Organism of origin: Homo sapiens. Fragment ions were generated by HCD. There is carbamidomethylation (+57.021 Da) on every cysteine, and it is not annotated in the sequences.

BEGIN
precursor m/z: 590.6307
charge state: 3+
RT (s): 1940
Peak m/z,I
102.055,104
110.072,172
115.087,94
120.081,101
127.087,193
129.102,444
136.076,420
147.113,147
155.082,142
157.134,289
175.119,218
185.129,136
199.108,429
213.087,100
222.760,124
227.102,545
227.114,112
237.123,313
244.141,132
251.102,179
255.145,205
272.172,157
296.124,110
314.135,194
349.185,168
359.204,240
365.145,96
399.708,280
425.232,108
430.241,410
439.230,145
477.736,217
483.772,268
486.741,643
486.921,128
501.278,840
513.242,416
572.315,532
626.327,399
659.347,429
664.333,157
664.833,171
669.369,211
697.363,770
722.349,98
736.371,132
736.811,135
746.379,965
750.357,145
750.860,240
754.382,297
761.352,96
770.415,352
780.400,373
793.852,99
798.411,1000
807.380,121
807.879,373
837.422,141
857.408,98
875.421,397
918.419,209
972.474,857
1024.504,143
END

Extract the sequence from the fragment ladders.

Precursor m/z = 590.6307, charge = 3+, neutral mass = 1768.870 Da.

y ions read from the C-terminal end; the starting point is water plus a proton (19.018):
y1 175.119: +156.101 = R
y2 272.172: +97.053 = P
y3 359.204: +87.032 = S
y4 430.241: +71.037 = A
y5 501.278: +71.037 = A
y6 572.315: +71.037 = A
y7 659.347: +87.032 = S
y8 746.379: +87.032 = S
y9 875.421: +129.042 = E
y10 972.474: +97.053 = P
Interval from the last y ion to the full peptide (MH+): 797.40 = a gap (residues unknown)

With a proton (1.007) as the starting point, the b ladder from the N-terminus reads:
b2 244.141: +243.134 = tentatively D + K, or R + S, order unknown
b ion 513.242: +269.101 = a gap (residues unknown)
b ion 626.327: +113.085 = L/I
b ion 697.363: +71.036 = A
b ion 798.411: +101.048 = T
b ion 1024.504: +226.093 = tentatively E + P, order unknown

What the steps support is [243.134][269.101]LATPESSAAASPR; they leave the rest open. Mass does not tell L from I, so L stands for either.

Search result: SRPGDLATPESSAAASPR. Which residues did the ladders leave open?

243.134: SR, 243.133 by calculation
269.101: PGD, 269.101 by calculation
Its calculated mass is 1768.870 Da, and the precursor gives 1768.870.

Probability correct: 99%
Peak assignments:
ion	m/z
imm(E)	102.055
int. PG-CO	127.087
int. PG	155.082
int. LA-CO	157.134
y1	175.119
int. LA	185.129
int. TP	199.108
int. PE	227.102
b2-NH3	227.114
b2	244.141
y2-NH3	255.145
y2	272.172
int. PES-H2O	296.124
int. PES	314.135
b7++	349.185
y3	359.204
b8++	399.708
y4	430.241
b9-H2O++	439.230
y10-H2O++	477.736
y10++	486.741
y5	501.278
b5	513.242
y6	572.315
b6	626.327
y7	659.347
a7	669.369
b7	697.363
y8	746.379
a8	770.415
b8-H2O	780.400
b8	798.411
y9-H2O	857.408
y9	875.421
y10	972.474
b10	1024.504